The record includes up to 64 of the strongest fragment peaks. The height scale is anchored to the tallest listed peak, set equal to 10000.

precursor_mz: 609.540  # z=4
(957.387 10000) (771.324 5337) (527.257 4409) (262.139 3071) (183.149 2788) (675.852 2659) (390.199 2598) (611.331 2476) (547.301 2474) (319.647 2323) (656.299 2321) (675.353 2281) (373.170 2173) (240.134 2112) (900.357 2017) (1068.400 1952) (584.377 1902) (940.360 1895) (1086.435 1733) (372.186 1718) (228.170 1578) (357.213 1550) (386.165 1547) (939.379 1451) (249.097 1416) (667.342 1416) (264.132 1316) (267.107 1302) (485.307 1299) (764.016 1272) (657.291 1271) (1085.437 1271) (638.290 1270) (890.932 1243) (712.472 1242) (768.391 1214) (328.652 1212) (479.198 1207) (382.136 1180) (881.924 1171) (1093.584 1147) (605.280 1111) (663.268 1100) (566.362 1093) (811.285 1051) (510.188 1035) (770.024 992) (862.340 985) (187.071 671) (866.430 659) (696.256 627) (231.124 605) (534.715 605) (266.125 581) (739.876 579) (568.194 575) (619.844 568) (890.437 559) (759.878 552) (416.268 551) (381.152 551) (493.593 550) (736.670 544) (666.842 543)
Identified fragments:
| m/z | ion |
|---|---|
| 262.14 | y_2 |
| 390.20 | y_3 |
| 527.26 | y_4 |
| 264.13 | y_4++ |
| 656.30 | y_5 |
| 328.65 | y_5++ |
| 771.32 | y_6 |
| 386.17 | y_6++ |
| 900.36 | y_7 |
| 957.39 | y_8 |
| 479.20 | y_8++ |
| 1086.44 | y_9 |
| 862.34 | y_14++ |
| 736.67 | y_18+++ |
| 228.17 | b_2 |
| 357.21 | b_3 |
| 485.31 | b_4 |
| 584.38 | b_5 |
| 712.47 | b_6 |
| 1093.58 | b_9 |
| 547.30 | b_9++ |
| 611.33 | b_10++ |
| 675.35 | b_11++ |
| 739.88 | b_12++ |
| 493.59 | b_12+++ |
| 768.39 | b_13++ |
| 890.44 | b_15++ |
| 372.19 | y_3-H2O |
| 373.17 | y_3-NH3 |
| 638.29 | y_5-H2O |
| 319.65 | y_5-H2O++ |
| 939.38 | y_8-H2O |
| 940.36 | y_8-NH3 |
| 534.72 | y_9-H2O++ |
| 663.27 | y_11-NH3++ |
| 566.36 | b_5-H2O |
| 416.27 | b_7-H2O++ |
| 666.84 | b_11-NH3++ |
| 759.88 | b_13-NH3++ |
| 881.92 | b_15-NH3++ |
| 605.28 | p-NH3++++ |
| 187.07 | int(Q[+0.9840]G) |
| 249.10 | int(HE-H2O) |
| 266.13 | int(HQ) |
| 267.11 | int(HE) |
| 381.15 | int(HQD) |
| 382.14 | int(HED) |
| 675.85 | b_11++ isotope |
Rank 1: KVEKVKHEDQQQ[+0.9840]GEDEHQDK
Reliability: 0.45
Next best: KVEKVKHEDQQ[+0.9840]QGEDEHQDK [0.45]; KVEKVKHEDQ[+0.9840]QQGEDEHQDK [0.05]
Precursor neutral mass: 2434.131 Da

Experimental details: Origin (species): Homo sapiens. Sample conditions: material: breast milk. These are HCD spectra.